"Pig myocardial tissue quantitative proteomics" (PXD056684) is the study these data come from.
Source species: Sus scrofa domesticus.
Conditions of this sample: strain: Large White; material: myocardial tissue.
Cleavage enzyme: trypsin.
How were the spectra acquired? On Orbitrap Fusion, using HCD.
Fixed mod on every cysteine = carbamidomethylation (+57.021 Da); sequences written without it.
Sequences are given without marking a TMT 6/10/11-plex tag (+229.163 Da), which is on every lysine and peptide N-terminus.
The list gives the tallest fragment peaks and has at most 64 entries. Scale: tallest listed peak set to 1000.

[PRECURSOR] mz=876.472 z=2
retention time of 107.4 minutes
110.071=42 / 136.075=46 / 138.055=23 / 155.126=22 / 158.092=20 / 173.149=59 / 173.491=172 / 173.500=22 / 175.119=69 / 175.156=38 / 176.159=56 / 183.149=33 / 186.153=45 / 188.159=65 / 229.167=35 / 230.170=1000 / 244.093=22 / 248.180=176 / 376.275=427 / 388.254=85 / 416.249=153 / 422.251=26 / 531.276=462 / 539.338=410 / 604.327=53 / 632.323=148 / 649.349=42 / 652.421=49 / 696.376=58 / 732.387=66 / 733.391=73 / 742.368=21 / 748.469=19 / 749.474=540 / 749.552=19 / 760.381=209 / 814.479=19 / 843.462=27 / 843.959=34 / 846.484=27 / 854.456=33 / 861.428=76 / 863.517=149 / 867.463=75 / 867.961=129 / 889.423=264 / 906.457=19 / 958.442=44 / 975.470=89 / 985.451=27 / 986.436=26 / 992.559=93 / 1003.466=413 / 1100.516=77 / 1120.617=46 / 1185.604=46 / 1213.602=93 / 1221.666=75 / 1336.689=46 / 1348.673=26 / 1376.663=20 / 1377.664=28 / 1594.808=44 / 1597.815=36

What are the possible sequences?
WDTQENPIYK - 0.99

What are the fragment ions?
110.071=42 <unassigned> / 136.075=46 <Y immonium> / 138.055=23 <unassigned> / 155.126=22 <unassigned> / 158.092=20 <unassigned> / 173.149=59 <unassigned> / 173.491=172 <unassigned> / 173.500=22 <unassigned> / 175.119=69 <unassigned> / 175.156=38 <unassigned> / 176.159=56 <unassigned> / 183.149=33 <unassigned> / 186.153=45 <unassigned> / 188.159=65 <unassigned> / 229.167=35 <unassigned> / 230.170=1000 <tag ion> / 244.093=22 <int(EN)> / 248.180=176 <unassigned> / 376.275=427 <y1+> / 388.254=85 <a1+> / 416.249=153 <b1+> / 422.251=26 <unassigned> / 531.276=462 <b2+> / 539.338=410 <y2+> / 604.327=53 <a3+> / 632.323=148 <b3+> / 649.349=42 <unassigned> / 652.421=49 <y3+> / 696.376=58 <unassigned> / 732.387=66 <a4+> / 733.391=73 <unassigned> / 742.368=21 <b4-H2O+> / 748.469=19 <unassigned> / 749.474=540 <y4+> / 749.552=19 <unassigned> / 760.381=209 <b4+> / 814.479=19 <unassigned> / 843.462=27 <unassigned> / 843.959=34 <unassigned> / 846.484=27 <y5-NH3+> / 854.456=33 <unassigned> / 861.428=76 <a5+> / 863.517=149 <y5+> / 867.463=75 <parent-H2O++> / 867.961=129 <parent-NH3++> / 889.423=264 <b5+> / 906.457=19 <unassigned> / 958.442=44 <unassigned> / 975.470=89 <a6+> / 985.451=27 <b6-H2O+> / 986.436=26 <b6-NH3+> / 992.559=93 <y6+> / 1003.466=413 <b6+> / 1100.516=77 <b7+> / 1120.617=46 <y7+> / 1185.604=46 <a8+> / 1213.602=93 <b8+> / 1221.666=75 <y8+> / 1336.689=46 <y9+> / 1348.673=26 <a9+> / 1376.663=20 <b9+> / 1377.664=28 <b9+ 13C> / 1594.808=44 <unassigned> / 1597.815=36 <unassigned>

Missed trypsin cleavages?
The peptide contains none.

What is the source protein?
Integrin beta (A0A8D0LJZ2), residues 830 to 839; number of other genes with the same peptide: 1.